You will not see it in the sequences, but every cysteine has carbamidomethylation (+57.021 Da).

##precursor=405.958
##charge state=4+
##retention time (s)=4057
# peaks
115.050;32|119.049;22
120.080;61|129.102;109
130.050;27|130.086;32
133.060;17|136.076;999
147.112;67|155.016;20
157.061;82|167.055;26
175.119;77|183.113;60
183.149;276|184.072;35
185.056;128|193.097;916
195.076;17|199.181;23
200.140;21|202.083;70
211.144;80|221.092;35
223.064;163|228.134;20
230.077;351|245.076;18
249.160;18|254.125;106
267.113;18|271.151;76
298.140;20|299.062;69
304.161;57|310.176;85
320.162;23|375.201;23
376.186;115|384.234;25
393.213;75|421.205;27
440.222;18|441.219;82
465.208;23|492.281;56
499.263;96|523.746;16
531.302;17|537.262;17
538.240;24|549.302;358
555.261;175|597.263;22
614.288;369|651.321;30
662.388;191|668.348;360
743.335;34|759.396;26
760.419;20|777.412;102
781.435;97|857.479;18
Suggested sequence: NRIDDEPILNHER 99%
Modified residues: none; Matched intensity: 24%; Measured neutral mass: 1619.803 Da; Cleavage: one end was not made by the enzyme
Fragment ions: 175.12 = y1; 254.13 = b2-NH3; 271.15 = b2; 304.16 = y2; 384.23 = b3; 441.22 = y3; 499.26 = b4; 538.24 = y4-NH3; 555.26 = y4; 597.26 = b5-NH3; 614.29 = b5; 651.32 = y5-NH3; 668.35 = y5; 743.34 = b6; 781.44 = y6

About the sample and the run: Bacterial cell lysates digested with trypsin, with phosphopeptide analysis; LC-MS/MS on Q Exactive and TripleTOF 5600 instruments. Experimental condition: organism: Helicobacter pylori. Protein cleavage by trypsin.